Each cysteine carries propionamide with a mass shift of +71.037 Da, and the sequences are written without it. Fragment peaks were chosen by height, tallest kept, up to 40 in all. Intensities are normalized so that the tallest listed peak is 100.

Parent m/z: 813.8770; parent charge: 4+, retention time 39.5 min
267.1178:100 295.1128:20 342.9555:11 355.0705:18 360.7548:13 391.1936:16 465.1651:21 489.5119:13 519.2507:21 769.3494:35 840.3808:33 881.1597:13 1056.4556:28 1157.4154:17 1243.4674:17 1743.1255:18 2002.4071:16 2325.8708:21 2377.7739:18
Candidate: MYSFDDVLEEGKRPPTMTVSEASYQSER
Est. probability: 60%
Other candidates: another sequence or form, 40%
Fragment matches:
267.1178 100 a2
295.1128 20 b2
342.9555 11 unassigned
355.0705 18 unassigned
360.7548 13 unassigned
391.1936 16 y3
465.1651 21 unassigned
489.5119 13 unassigned
519.2507 21 y4
769.3494 35 y6
840.3808 33 y7
881.1597 13 unassigned
1056.4556 28 y9
1157.4154 17 unassigned
1243.4674 17 unassigned
1743.1255 18 unassigned
2002.4071 16 unassigned
2325.8708 21 unassigned
2377.7739 18 unassigned

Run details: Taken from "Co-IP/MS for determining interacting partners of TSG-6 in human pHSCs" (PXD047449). Sample organism: Homo sapiens. Experimental condition: material: primary hepatic stellate cells; treatment: vehicle (PBS); time: 1 h; extract: anti-His tag co-immunoprecipitation. Digestion: trypsin. The mass spectrometer used was Orbitrap Fusion, with HCD as the fragmentation method.